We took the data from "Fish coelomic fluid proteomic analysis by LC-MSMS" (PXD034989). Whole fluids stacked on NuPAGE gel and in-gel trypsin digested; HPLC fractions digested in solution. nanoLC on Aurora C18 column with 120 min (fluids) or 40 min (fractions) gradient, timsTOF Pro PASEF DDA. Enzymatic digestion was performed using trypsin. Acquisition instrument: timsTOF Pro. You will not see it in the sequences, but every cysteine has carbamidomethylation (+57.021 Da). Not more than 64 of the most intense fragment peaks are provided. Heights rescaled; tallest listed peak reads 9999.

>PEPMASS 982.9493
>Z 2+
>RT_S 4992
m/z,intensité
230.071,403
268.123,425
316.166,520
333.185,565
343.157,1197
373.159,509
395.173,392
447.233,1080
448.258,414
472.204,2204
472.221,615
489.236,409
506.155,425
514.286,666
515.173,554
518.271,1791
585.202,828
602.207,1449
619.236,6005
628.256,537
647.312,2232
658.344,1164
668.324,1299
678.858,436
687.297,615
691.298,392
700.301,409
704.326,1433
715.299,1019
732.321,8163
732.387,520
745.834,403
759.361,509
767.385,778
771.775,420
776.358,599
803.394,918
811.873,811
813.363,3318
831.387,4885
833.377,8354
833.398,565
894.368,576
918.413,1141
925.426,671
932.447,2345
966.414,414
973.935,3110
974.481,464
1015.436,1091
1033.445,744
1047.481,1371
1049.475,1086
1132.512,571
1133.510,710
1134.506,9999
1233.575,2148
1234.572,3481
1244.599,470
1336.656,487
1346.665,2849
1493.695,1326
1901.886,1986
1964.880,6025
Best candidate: DNIEM[Oxidation]IVSDVGEEANWK, firm, 99%
Chemical formula: C83H129N21O32S; Theoretical neutral mass: 1963.8833 Da; Share of listed intensity explained: 76%; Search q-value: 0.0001; Neutral mass: 1963.884 Da
Peak identities:
1134.506  y10
833.377  y7
732.321  b6
1964.880  p
619.236  b5
831.387  b7
973.935  p-18^2
1346.665  y12
932.447  y8
647.312  y5
472.204  b4
1233.575  y11
518.271  y4
602.207  b5-17
704.326  a6
1047.481  y9
1493.695  y13
668.324  b6-64
343.157  b3
918.413  b8
1015.436  b9-18
447.233  y3
715.299  b6-17
803.394  a7
811.873  y14^2
1033.445  b9
1133.510  b10 isotope
925.426  y16^2
776.358  y6
1132.512  b10
316.166  y2-17
489.236  int. EM[Oxidation]IV